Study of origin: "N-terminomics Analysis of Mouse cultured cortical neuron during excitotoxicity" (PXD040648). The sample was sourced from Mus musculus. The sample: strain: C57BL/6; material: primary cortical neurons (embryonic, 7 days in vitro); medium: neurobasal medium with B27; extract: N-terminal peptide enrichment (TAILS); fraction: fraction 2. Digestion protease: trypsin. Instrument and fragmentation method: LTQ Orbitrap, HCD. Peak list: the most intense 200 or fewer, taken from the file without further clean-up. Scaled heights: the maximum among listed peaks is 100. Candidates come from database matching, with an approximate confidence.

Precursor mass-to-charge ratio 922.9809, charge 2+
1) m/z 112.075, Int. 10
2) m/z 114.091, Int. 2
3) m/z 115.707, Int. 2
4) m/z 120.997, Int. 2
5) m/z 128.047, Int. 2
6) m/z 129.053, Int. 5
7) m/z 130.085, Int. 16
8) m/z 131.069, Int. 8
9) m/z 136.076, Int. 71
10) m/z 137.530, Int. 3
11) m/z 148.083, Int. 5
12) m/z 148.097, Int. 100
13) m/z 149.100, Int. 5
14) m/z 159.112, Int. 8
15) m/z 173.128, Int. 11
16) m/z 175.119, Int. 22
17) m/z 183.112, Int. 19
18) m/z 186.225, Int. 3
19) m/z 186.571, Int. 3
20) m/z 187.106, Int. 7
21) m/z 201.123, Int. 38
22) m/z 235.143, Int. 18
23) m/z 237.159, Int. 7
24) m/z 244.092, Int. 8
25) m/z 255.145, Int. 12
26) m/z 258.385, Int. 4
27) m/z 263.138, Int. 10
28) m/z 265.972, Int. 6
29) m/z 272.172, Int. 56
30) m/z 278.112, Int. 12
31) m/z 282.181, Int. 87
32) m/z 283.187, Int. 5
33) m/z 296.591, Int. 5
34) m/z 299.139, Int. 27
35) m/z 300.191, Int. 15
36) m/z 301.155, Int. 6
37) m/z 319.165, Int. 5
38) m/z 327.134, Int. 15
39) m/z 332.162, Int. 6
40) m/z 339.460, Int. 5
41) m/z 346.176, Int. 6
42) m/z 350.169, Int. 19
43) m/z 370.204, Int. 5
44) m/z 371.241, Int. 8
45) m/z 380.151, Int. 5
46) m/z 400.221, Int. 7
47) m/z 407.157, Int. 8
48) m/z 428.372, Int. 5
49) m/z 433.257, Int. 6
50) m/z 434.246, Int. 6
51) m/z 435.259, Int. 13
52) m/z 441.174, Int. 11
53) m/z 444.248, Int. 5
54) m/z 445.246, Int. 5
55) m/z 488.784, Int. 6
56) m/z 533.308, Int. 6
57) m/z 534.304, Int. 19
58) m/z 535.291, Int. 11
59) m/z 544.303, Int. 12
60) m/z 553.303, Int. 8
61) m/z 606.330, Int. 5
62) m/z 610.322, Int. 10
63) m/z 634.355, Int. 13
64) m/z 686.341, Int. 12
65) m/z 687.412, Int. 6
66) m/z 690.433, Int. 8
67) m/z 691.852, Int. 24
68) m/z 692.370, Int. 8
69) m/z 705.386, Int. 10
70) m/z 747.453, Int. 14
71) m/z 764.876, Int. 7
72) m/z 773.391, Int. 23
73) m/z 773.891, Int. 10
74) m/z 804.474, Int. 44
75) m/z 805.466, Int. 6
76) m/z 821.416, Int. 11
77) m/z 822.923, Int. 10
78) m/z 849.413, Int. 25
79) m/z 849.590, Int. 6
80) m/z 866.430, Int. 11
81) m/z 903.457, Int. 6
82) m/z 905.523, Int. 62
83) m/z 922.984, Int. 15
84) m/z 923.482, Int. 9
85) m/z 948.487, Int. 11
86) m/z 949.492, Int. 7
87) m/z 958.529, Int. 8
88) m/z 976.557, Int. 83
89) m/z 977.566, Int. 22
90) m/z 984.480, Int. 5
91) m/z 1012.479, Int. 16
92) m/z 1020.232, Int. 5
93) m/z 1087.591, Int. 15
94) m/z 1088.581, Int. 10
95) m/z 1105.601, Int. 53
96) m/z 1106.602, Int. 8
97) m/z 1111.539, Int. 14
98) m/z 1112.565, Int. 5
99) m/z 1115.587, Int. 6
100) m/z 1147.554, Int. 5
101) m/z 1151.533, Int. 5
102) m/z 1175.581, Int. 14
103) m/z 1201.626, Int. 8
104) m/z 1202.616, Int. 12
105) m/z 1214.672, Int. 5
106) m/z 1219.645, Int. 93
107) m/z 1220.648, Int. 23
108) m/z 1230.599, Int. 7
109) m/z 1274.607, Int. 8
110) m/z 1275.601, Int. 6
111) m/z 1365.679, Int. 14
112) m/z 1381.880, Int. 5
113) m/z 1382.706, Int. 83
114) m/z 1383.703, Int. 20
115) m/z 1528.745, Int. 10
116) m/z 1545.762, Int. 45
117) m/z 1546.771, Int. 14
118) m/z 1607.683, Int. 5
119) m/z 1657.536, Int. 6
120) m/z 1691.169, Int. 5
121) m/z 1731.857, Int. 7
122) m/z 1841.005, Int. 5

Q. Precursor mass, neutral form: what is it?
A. The neutral mass is 1843.947 Da, from (m/z − 1.00728) × 2.

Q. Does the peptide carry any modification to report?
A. Affirmative: dimethylation on K12.

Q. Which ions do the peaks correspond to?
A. 175.119 (y1 +R), 272.172 (y2 +P), 371.241 (y3 +V), 534.304 (y4 +Y), 690.433 (y5 +K(+28.03)), 747.453 (y6 +G), 804.474 (y7 +G), 905.523 (y8 +T), 976.557 (y9 +A), 488.784 (y9^2+), 1105.601 (y10 +E), 553.303 (y10^2+), 1219.645 (y11 +N), 610.322 (y11^2+), 1382.706 (y12 +Y), 691.852 (y12^2+), 1545.762 (y13 +Y), 773.391 (y13^2+), 822.923 (y14^2+ +V), 1731.857 (y15 +S), 866.430 (y15^2+), 201.123 (b2 +IS), 300.191 (b3 +V), 255.145 (y2-NH3), 1087.591 (y10-H2O), 544.303 (y10-H2O^2+), 1201.626 (y11-H2O), 1202.616 (y11-NH3), 1365.679 (y12-NH3), 1528.745 (y13-NH3), 764.876 (y13-NH3^2+), 183.112 (b2-H2O), 282.181 (b3-H2O), 173.128 (a2), 922.984 (p^2+), 159.112 (internal-SV-CO), 187.106 (internal-SV), 235.143 (internal-VY-CO), 244.092 (internal-NE), 263.138 (internal-VY), 278.112 (internal-YN), 299.139 (internal-YY-CO), 327.134 (internal-YY), 332.162 (internal-SVY-H2O), 350.169 (internal-SVY), 407.157 (internal-YNE), 441.174 (internal-YYN), 136.076 (immonium Y), 283.187 (b3-H2O isotope), 773.891 (y13^2+ isotope), 923.482 (p^2+ isotope), 977.566 (y9 isotope), 1106.602 (y10 isotope), 1220.648 (y11 isotope), 1383.703 (y12 isotope), 1546.771 (y13 isotope)

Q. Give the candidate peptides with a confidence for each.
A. ISVYYNEATGGK(+28.03)YVPR
Reliability: 90%
Runners-up: none in contention

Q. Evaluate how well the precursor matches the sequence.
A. The theoretical value, m/z 922.9807, yields a relative error of +0.2 ppm.